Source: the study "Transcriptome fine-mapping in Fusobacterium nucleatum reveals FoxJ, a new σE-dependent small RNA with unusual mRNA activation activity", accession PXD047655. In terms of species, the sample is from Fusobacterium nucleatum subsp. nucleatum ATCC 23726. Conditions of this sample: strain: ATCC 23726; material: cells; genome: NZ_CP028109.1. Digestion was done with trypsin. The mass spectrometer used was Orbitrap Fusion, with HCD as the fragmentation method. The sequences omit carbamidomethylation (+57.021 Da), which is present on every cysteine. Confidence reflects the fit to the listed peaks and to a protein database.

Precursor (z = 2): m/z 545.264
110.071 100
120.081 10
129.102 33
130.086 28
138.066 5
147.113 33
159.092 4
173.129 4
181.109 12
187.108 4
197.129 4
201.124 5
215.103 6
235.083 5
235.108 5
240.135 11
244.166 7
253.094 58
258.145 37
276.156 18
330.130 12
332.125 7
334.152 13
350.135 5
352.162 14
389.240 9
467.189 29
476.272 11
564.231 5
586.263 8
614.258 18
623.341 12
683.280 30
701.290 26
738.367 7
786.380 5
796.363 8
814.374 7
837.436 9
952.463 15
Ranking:
1) HDVDFSLEK (0.99)
Molecular formula: C48H72N12O17
Cleavages seen: 8 of 8
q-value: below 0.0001
Taxon: Fusobacterium nucleatum
Neutral mass: 1088.513 Da
Residues whose order the peaks leave open: none
Assignments: 147.113 y1 | 276.156 y2 | 389.240 y3 | 476.272 y4 | 623.341 y5 | 738.367 y6 | 837.436 y7 | 952.463 y8 | 253.094 b2 | 352.162 b3 | 467.189 b4 | 614.258 b5 | 701.290 b6 | 814.374 b7 | 129.102 y1-H2O | 130.086 y1-NH3 | 258.145 y2-H2O | 235.083 b2-H2O | 334.152 b3-H2O | 683.280 b6-H2O | 796.363 b7-H2O | 586.263 a5 | 786.380 a7 | 173.129 int. SL-CO | 187.108 int. DV-CO | 201.124 int. SL | 215.103 int. DV | 235.108 int. FS | 330.130 int. DVD | 332.125 int. DFS-H2O | 350.135 int. DFS | 110.071 Imm-H | 120.081 Imm-F